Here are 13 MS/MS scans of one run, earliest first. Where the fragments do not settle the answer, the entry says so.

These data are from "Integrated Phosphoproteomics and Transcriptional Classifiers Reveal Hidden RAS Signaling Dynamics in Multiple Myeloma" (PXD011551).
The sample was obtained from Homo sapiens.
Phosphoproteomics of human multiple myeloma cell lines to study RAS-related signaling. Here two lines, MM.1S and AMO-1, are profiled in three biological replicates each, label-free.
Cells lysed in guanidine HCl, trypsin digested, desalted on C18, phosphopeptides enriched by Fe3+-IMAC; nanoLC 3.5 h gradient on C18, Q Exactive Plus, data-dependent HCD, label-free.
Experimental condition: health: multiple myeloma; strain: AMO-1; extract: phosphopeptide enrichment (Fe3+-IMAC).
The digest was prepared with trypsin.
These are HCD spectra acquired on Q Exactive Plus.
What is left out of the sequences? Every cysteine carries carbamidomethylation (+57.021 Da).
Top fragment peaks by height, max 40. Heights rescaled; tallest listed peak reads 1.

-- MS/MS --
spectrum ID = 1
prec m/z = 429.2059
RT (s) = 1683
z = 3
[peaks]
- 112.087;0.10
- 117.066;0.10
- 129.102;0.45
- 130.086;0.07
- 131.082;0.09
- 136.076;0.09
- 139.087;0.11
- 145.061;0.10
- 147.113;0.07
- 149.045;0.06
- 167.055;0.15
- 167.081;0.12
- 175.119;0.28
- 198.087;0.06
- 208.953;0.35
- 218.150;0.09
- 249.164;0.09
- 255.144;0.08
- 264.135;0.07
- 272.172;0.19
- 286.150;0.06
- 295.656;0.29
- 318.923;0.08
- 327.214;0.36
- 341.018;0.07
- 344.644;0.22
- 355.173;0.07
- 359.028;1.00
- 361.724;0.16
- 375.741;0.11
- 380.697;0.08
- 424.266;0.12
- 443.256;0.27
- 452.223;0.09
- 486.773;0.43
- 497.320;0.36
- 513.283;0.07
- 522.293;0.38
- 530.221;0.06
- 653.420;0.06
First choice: GSASYS[Phospho]PPRKR, almost certain
Mass error: -1.3 ppm | Explained intensity: 34% | Cleavages seen: 3 of 10 | Order not fixed by the main ion series: G1-S2, A3-S6, P7-K10
Explained peaks: immonium R-NH3 at 112.087, a2+ at 117.066, immonium Y at 136.076, b2+ at 145.061, y1+ at 175.119, b3-H2O+ at 198.087, y5++ at 327.214, y6-H3PO4++ at 361.724, y7-H3PO4++ at 443.256, y8-H3PO4++ at 486.773, y9-H3PO4++ at 522.293, y5+ at 653.420

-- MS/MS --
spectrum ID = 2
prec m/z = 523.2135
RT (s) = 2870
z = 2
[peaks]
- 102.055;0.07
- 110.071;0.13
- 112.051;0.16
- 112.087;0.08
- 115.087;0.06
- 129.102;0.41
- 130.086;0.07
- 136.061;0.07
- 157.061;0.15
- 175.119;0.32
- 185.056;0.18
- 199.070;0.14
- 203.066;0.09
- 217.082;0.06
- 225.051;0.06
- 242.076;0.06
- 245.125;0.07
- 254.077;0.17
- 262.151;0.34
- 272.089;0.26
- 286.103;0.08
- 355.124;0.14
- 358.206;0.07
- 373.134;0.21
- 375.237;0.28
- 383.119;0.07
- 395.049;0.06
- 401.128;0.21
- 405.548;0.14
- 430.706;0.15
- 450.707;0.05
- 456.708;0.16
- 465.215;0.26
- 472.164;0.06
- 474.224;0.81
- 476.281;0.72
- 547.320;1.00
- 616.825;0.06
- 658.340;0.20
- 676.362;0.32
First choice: SDS[Phospho]EATISR, more likely than not / S[Phospho]DSEATISR, less likely
The site of the modification is ambiguous.
Explained peaks for the leading candidate: immonium E at 102.055, immonium R-NH3 at 112.087, y1+ at 175.119, b2-H2O+ at 185.056, b2+ at 203.066, y2-NH3+ at 245.125, y2+ at 262.151, b3-H3PO4+ at 272.089, y3-NH3+ at 358.206, y3+ at 375.237, b4-H3PO4+ at 401.128, y8-H3PO4++ at 430.706, b5-H3PO4+ at 472.164, p-H3PO4++ at 474.224, y4+ at 476.281, y5+ at 547.320, y6+ at 676.362

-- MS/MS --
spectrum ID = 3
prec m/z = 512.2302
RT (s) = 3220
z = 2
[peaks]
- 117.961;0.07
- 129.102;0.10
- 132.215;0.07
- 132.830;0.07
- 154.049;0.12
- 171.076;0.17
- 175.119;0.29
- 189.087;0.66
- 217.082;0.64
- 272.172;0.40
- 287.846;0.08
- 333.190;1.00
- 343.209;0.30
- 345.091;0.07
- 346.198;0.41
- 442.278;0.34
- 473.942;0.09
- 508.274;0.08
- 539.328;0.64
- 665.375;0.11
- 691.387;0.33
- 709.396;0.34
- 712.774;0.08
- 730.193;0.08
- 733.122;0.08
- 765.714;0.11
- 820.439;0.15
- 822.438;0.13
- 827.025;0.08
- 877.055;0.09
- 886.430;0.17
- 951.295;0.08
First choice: SETS[Phospho]PVAPR, more likely than not / SET[Phospho]SPVAPR, less likely
The site of the modification is ambiguous.
Explained peaks for the leading candidate: y1+ at 175.119, a2+ at 189.087, b2+ at 217.082, y2+ at 272.172, y3+ at 343.209, y4+ at 442.278, y5+ at 539.328, y7-H3PO4+ at 709.396

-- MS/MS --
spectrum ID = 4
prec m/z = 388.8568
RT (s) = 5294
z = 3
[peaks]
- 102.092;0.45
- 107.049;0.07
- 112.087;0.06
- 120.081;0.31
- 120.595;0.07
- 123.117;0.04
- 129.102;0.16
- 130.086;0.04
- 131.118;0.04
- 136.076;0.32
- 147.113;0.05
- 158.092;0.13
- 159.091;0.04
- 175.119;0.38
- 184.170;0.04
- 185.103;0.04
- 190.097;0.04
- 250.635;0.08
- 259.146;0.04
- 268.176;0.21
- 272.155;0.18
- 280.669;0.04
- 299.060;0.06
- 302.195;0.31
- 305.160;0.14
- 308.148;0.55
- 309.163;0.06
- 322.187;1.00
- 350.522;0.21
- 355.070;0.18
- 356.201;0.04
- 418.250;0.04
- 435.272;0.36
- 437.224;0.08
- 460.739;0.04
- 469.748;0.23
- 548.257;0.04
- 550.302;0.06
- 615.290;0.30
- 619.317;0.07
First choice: KRYS[Phospho]DIFR, almost certain
Mass error: -0.2 ppm | Explained intensity: 51% | Cleavages seen: 4 of 7 | Order not fixed by the main ion series: K1-S4
Explained peaks: immonium R-NH3 at 112.087, immonium F at 120.081, immonium Y at 136.076, y1-NH3+ at 158.092, y1+ at 175.119, b4-H3PO4++ at 259.146, b2-NH3+ at 268.176, y2-NH3+ at 305.160, y2+ at 322.187, p-H3PO4+++ at 356.201, y3-NH3+ at 418.250, y3+ at 435.272, y7-H3PO4++ at 469.748, y4+ at 550.302, y5-H3PO4+ at 619.317

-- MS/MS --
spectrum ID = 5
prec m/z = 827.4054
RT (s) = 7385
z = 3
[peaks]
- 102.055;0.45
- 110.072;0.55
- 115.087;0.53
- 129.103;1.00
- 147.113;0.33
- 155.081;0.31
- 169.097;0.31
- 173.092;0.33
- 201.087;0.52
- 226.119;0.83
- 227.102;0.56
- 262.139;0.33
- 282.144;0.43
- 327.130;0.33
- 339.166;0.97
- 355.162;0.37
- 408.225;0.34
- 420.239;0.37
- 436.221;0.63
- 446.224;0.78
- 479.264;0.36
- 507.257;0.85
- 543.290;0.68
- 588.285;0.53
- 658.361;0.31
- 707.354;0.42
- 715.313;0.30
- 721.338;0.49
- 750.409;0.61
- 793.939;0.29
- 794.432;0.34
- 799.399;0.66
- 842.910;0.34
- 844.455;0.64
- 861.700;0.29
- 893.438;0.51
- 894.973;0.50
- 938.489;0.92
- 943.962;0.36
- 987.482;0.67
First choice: [Gln->pyro-Glu]-QGLGPASTTSPSPGPRS[Phospho]PKAPPSSR, highly likely
Mass error: +3.5 ppm | Explained intensity: 59% | Cleavages seen: 11 of 24 | Order not fixed by the main ion series: Q1-L3, P11-S12, P13-S17, P18-A20, P21-R25
Explained peaks: int GP at 155.081, int PA at 169.097, int GPA at 226.119, b3+ at 282.144, b4+ at 339.166, a5+ at 408.225, y8++ at 420.239, b5+ at 436.221, a6+ at 479.264, b6+ at 507.257, y5+ at 543.290, y13-H3PO4++ at 658.361, y13++ at 707.354, y15-H3PO4++ at 750.409, y15++ at 799.399, y16++ at 842.910, y17-H3PO4++ at 844.455, y17++ at 893.438, y18-H3PO4++ at 894.973, y19-H3PO4++ at 938.489, y18++ at 943.962, y19++ at 987.482

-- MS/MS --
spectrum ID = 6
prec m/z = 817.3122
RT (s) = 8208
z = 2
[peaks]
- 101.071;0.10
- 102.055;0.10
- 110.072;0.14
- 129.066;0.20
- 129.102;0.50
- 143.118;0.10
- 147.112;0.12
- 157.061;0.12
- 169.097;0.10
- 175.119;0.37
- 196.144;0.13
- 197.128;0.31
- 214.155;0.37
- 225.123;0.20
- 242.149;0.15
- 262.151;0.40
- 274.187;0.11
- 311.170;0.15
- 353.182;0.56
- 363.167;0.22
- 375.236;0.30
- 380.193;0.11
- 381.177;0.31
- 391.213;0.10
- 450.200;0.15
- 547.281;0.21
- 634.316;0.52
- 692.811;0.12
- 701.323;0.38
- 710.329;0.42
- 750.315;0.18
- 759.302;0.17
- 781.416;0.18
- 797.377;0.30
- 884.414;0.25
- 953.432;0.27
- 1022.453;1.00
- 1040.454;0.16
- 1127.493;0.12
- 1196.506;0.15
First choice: QLS[Phospho]SSS[Phospho]SYSGDISR, highly likely
Mass error: +1.8 ppm | Explained intensity: 39% | Cleavages seen: 8 of 13 | Order not fixed by the main ion series: Q1-L2, S3-S6, G10-D11
Explained peaks: a1+ at 101.071, y1+ at 175.119, a2+ at 214.155, b2-NH3+ at 225.123, b2+ at 242.149, y2+ at 262.151, b3-H3PO4+ at 311.170, y3+ at 375.236, y5+ at 547.281, y6+ at 634.316, y7+ at 797.377, y8+ at 884.414, y9-H3PO4+ at 953.432, y10-H3PO4+ at 1040.454, y11-H3PO4+ at 1127.493

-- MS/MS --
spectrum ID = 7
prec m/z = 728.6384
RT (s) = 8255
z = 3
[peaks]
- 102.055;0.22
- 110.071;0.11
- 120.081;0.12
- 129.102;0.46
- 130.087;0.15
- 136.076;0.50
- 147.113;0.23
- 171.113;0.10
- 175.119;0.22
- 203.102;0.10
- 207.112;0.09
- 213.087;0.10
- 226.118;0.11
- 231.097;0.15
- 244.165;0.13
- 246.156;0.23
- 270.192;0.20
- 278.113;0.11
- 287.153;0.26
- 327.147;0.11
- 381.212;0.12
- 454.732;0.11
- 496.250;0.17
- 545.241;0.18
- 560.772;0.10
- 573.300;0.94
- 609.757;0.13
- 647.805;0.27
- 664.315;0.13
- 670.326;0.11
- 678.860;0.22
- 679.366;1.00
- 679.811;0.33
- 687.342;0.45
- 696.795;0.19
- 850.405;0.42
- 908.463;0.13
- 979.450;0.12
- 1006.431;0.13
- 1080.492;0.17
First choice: RIS[Phospho]QVS[Phospho]SGETEYNPTEAR, about even / RIS[Phospho]QVSS[Phospho]GETEYNPTEAR, about even / RISQVS[Phospho]S[Phospho]GETEYNPTEAR, less likely
The site of the modification is ambiguous.
Explained peaks for the leading candidate: immonium E at 102.055, immonium Y at 136.076, y1+ at 175.119, int ET-CO at 203.102, int ET-H2O at 213.087, int ET at 231.097, y2+ at 246.156, b2+ at 270.192, int YN at 278.113, y5++ at 287.153, y5+ at 573.300, b5+ at 664.315, y6+ at 687.342, y7+ at 850.405, y8+ at 979.450, b9-H3PO4+ at 1006.431, y9+ at 1080.492

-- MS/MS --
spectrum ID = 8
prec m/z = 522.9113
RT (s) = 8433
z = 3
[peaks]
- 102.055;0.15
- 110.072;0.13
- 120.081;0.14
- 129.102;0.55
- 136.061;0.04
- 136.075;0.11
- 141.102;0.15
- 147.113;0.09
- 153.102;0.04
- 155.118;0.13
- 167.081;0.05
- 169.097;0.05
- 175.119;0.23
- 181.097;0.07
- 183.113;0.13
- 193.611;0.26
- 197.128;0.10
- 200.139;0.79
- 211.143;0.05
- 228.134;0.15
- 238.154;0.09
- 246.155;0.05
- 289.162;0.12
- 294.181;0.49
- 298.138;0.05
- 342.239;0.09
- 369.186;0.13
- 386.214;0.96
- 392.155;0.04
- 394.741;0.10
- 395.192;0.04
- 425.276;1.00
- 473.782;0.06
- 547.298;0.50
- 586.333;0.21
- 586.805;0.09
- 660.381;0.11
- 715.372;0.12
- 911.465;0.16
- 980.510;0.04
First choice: NISSS[Phospho]PSVESLPGGR, about even / NISSSPS[Phospho]VESLPGGR, less likely / NISS[Phospho]SPSVESLPGGR, less likely / NIS[Phospho]SSPSVESLPGGR, less likely
The site of the modification is ambiguous.
Explained peaks for the leading candidate: immonium E at 102.055, y1+ at 175.119, y4++ at 193.611, a2+ at 200.139, b2+ at 228.134, y3+ at 289.162, b3-NH3+ at 298.138, y4-NH3+ at 369.186, y4+ at 386.214, y6+ at 586.333, y7+ at 715.372, y10-H2O+ at 980.510

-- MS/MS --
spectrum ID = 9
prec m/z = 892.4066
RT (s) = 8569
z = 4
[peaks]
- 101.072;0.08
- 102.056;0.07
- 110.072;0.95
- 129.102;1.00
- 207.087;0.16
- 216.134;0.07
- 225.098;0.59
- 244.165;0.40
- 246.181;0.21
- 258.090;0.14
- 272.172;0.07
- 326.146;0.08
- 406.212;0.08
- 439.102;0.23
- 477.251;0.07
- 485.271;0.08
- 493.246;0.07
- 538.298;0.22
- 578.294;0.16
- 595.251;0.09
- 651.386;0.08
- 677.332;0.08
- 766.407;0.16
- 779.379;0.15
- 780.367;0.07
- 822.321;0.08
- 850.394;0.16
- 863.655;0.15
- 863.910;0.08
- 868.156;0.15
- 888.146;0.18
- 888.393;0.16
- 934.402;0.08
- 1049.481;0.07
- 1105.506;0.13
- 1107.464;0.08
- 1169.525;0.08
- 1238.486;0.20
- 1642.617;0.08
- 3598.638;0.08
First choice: HSTIVLDTNDKESPTASKPCFPENESSPSS[Phospho]PK, more likely than not / HSTIVLDTNDKESPTASKPCFPENESSPS[Phospho]SPK, less likely
The site of the modification is ambiguous.
Explained peaks for the leading candidate: immonium E at 102.056, immonium H at 110.072, y1-H2O+ at 129.102, b2-H2O+ at 207.087, int SK at 216.134, b2+ at 225.098, y2+ at 244.165, int PC at 258.090, b3+ at 326.146, int PTASK at 485.271, b5+ at 538.298, y5+ at 595.251, b6+ at 651.386, b12++ at 677.332, b7+ at 766.407, p-NH3++++ at 888.146, p-NH3++++ isotope at 888.393, y25+++ at 934.402, y20++ at 1107.464, y11+ at 1238.486, y14+ at 1642.617

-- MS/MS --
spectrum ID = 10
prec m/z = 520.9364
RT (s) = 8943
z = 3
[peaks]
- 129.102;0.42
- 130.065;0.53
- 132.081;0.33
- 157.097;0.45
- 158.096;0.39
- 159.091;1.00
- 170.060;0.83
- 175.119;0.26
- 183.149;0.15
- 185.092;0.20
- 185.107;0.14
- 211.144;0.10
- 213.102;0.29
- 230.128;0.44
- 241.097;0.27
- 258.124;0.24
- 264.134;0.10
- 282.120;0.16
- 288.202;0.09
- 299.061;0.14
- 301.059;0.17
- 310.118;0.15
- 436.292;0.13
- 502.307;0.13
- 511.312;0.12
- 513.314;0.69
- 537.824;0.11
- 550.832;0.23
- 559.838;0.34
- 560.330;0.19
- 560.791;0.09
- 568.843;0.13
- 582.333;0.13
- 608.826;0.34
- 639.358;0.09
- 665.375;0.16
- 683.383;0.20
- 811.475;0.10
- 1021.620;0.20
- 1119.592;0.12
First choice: WASPPLKTS[Phospho]PQLR, highly likely
Mass error: +0.8 ppm | Explained intensity: 51% | Cleavages seen: 6 of 12 | Order not fixed by the main ion series: W1-A2, P5-S9, P10-Q11
Explained peaks: int SP-CO at 157.097, immonium W at 159.091, y1+ at 175.119, int PL-CO at 183.149, int SP at 185.092, int PL at 211.144, a2+ at 230.128, b2+ at 258.124, y2+ at 288.202, int PPLK at 436.292, y9-H3PO4++ at 511.312, y4+ at 513.314, y10-H3PO4++ at 559.838, y5-H3PO4+ at 582.333, y10++ at 608.826, y6-H3PO4+ at 683.383, y7-H3PO4+ at 811.475, y9-H3PO4+ at 1021.620, y9+ at 1119.592

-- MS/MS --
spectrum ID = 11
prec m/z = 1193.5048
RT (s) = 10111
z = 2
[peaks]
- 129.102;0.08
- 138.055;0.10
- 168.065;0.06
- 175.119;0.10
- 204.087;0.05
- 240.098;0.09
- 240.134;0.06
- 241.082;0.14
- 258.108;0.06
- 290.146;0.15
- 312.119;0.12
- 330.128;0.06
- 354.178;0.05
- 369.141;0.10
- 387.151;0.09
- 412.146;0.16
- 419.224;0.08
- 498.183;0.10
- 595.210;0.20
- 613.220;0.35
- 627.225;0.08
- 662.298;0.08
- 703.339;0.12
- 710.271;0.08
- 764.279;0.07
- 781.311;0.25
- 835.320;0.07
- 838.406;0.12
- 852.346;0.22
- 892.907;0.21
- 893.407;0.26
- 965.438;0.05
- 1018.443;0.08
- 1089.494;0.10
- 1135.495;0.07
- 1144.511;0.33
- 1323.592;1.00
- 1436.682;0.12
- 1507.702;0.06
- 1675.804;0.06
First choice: [Acetyl]-S[Phospho]QGDSNPAAIPHAAEDIQGDDR, more likely than not / [Acetyl]-SQGDS[Phospho]NPAAIPHAAEDIQGDDR, less likely
The site of the modification is ambiguous.
Explained peaks for the leading candidate: y1+ at 175.119, b2-H3PO4+ at 240.098, int PAA at 240.134, y2+ at 290.146, int NPAA at 354.178, int AAED at 387.151, b4-H3PO4+ at 412.146, b6-H3PO4+ at 613.220, y12++ at 662.298, y6+ at 703.339, b7-H3PO4+ at 710.271, b8-H3PO4+ at 781.311, y16++ at 838.406, b9-H3PO4+ at 852.346, b10-H3PO4+ at 965.438, y9+ at 1018.443, p-H3PO4++ at 1144.511, y12+ at 1323.592, y13+ at 1436.682, y14+ at 1507.702, y16+ at 1675.804

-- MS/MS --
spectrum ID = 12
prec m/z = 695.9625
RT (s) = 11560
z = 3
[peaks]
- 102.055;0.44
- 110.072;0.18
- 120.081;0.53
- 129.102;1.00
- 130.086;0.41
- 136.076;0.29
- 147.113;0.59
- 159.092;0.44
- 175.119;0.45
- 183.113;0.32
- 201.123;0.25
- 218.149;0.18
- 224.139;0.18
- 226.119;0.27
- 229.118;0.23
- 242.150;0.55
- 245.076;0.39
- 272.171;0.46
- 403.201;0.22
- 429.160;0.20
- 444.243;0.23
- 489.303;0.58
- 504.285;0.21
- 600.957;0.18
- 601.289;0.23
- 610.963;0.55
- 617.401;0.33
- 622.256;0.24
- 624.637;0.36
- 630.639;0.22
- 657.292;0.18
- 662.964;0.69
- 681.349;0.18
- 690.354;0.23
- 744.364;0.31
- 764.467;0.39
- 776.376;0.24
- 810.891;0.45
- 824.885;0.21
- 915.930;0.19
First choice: S[Phospho]SLS[Phospho]GDEEDELFKGATLK, about even / SS[Phospho]LS[Phospho]GDEEDELFKGATLK, less likely / S[Phospho]S[Phospho]LSGDEEDELFKGATLK, less likely
The site of the modification is ambiguous.
Explained peaks for the leading candidate: immonium E at 102.055, immonium F at 120.081, y1-H2O+ at 129.102, y1-NH3+ at 130.086, y1+ at 147.113, y5+ at 489.303, y6+ at 617.401, y12-H2O++ at 681.349, y12++ at 690.354, y7+ at 764.467, y14++ at 776.376, y15-H3PO4++ at 810.891

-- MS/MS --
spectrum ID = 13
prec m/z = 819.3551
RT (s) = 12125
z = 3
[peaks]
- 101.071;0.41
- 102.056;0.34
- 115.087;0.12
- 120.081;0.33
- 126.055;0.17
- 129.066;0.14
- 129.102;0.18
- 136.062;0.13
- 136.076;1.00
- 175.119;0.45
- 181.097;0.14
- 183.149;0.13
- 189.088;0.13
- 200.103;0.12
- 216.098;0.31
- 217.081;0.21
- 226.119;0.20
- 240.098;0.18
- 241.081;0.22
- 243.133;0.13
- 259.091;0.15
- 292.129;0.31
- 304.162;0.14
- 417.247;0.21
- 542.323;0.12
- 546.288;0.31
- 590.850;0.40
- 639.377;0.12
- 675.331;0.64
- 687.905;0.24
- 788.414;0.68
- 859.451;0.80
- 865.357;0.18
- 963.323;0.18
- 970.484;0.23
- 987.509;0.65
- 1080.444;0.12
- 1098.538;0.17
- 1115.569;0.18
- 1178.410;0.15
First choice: SES[Phospho]PDHMVSQYQQALEEIER, almost certain
Mass error: +2.9 ppm | Explained intensity: 76% | Cleavages seen: 12 of 19 | Order not fixed by the main ion series: S1-E2, S3-V8, S9-Q10
Explained peaks: immonium Q at 101.071, immonium E at 102.056, immonium Y at 136.076, y1+ at 175.119, a2+ at 189.088, int QA at 200.103, int SQ at 216.098, b2+ at 217.081, int EE-H2O at 241.081, int LE at 243.133, int EE at 259.091, int QY at 292.129, y2+ at 304.162, y3+ at 417.247, y4+ at 546.288, y5+ at 675.331, y6+ at 788.414, y7+ at 859.451, b8-H3PO4+ at 865.357, b8+ at 963.323, y8-NH3+ at 970.484, y8+ at 987.509, b10-H3PO4+ at 1080.444, y9-NH3+ at 1098.538, y9+ at 1115.569, b10+ at 1178.410